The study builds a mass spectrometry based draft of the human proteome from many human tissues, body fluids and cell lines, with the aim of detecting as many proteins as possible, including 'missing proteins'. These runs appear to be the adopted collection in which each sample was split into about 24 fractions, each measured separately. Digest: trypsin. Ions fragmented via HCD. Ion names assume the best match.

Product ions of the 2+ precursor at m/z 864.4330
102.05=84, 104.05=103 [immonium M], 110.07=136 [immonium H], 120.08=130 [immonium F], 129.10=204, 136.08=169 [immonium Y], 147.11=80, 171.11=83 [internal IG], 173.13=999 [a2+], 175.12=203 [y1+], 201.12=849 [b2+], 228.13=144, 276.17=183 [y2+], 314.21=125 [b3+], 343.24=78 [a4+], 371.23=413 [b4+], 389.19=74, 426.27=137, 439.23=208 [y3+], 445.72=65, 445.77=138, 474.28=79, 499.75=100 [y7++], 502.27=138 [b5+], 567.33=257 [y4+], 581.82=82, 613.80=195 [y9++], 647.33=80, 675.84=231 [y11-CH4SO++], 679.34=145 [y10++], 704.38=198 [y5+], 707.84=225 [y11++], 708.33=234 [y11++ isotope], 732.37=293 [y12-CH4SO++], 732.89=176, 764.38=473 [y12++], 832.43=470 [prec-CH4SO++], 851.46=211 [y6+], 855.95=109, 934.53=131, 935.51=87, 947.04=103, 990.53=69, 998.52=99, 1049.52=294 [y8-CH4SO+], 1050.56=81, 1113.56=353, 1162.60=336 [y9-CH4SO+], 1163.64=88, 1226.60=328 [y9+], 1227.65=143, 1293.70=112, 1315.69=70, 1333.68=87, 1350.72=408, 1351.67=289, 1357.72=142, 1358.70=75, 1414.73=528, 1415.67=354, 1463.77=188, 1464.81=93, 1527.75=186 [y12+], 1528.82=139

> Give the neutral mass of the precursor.
Subtract 1.00728 from the m/z and multiply the result by 2: 1726.851 Da.

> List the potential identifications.
SIIGMIDM(ox)FHKYTR
ID confidence: 0.99

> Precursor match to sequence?
Referenced to the computed m/z of 864.4340, the error is -1.2 ppm.

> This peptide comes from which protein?
Protein S100-A7 (S100A7, P31151), residues 9 to 22.

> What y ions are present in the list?
y1, y2, y3, y4, y5, y6, y7, y9, y10, y11 and y12.

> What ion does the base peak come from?
The peak at m/z 173.13 comes from a2+, that is, the first 2 residues (SI), charge 1+, minus CO.